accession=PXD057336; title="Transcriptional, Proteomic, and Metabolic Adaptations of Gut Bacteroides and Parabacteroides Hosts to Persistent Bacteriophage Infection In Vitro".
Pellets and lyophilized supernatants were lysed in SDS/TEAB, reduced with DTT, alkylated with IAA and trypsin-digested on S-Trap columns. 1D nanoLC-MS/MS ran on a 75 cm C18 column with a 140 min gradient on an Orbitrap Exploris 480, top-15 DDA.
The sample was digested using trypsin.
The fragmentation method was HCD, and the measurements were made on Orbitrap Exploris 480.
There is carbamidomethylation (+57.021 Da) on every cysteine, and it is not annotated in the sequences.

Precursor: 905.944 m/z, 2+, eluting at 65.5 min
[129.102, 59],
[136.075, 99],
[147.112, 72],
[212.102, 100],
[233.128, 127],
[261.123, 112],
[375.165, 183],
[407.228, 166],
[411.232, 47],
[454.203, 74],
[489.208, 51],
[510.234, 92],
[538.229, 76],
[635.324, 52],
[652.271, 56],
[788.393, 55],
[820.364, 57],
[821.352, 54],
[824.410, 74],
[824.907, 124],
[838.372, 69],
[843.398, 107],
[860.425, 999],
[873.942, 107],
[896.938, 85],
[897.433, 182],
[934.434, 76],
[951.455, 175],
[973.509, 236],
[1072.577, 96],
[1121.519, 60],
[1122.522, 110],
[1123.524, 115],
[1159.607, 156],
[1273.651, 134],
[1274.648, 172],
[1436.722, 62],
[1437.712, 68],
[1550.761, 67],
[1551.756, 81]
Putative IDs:
1. YPNYNSVIPQNNPYK	99%
Modifications: none | Calculated monoisotopic mass: 1809.8686 Da | Share of listed intensity explained: 87% | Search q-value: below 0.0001 | Neutral mass: 1809.873 Da | Order not shown by the fragments: P9-N12, P13-Y14
Peak labels:
129.102 → y1-H2O
136.075 → imm. Y
147.112 → y1
212.102 → int PN
233.128 → a2
261.123 → b2
375.165 → b3
407.228 → y3
454.203 → int PQNN
489.208 → int PNYN
510.234 → a4
538.229 → b4
652.271 → b5
820.364 → b7-H2O
821.352 → b7-NH3
824.410 → y14++
824.907 → y14++ M+1
838.372 → b7
843.398 → y7-NH3
860.425 → y7
896.938 → p-H2O++
897.433 → p-NH3++
934.434 → b8-NH3
951.455 → b8
973.509 → y8
1072.577 → y9
1159.607 → y10
1273.651 → y11
1274.648 → y11 M+1
1436.722 → y12
1550.761 → y13
1551.756 → y13 M+1